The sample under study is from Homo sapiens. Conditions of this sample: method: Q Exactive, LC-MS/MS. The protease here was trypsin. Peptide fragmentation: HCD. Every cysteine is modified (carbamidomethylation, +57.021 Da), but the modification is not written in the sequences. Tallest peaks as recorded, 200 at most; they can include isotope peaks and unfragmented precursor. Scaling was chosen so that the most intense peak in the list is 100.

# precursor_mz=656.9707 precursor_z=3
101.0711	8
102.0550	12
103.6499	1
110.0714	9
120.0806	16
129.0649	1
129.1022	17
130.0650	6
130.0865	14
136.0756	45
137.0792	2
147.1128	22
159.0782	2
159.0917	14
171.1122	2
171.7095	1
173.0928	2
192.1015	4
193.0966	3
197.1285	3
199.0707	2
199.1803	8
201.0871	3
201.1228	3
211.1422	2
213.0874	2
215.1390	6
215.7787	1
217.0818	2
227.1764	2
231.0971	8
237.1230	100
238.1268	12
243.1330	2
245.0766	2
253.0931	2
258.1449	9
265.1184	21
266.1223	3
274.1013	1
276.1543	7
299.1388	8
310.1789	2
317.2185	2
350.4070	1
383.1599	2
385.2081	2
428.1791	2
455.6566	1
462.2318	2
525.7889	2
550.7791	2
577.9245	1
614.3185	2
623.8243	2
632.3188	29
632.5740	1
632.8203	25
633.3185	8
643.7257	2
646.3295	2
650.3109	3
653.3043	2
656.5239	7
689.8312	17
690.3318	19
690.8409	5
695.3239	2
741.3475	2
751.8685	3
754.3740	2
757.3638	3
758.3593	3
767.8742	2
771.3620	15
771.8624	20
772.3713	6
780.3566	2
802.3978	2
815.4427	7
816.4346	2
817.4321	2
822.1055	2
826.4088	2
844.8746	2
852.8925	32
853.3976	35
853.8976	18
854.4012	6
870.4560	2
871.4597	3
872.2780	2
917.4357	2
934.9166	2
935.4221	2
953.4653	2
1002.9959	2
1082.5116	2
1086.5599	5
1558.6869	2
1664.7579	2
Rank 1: TYYYN(deam)NRTLESTWEK
Confidence: 90%
Runners-up: TYYYNN(deam)RTLESTWEK 10%
These differ only in where the modification sits.
Elemental formula: C89H125N21O30 | Calculated mass: 1967.8901 Da | Matched intensity: 73% | Species: Homo sapiens | Observed mass: 1967.890 Da
Fragment annotation under the best match:
E immonium 102.0550
y1-H2O 129.1022
y2-NH3++ 130.0650
y1-NH3 130.0865
Y immonium 136.0756
Y immonium M+1 137.0792
y1 147.1128
W immonium 159.0917
internal TL-H2O 197.1285
internal ES-H2O 199.0707
internal TL 215.1390
internal ES 217.0818
a2 237.1230
a2 M+1 238.1268
internal LE 243.1330
y2-H2O 258.1449
b2 265.1184
b2 M+1 266.1223
y2 276.1543
b3 428.1791
y3 462.2318
y10++ 632.3188
y10++ M+1 632.8203
y10++ M+2 633.3185
y5 650.3109
y11++ 689.8312
y11++ M+1 690.3318
y12++ 771.3620
y12++ M+1 771.8624
y12++ M+2 772.3713
y13++ 852.8925
y13++ M+1 853.3976
y13++ M+2 853.8976
y13++ M+3 854.4012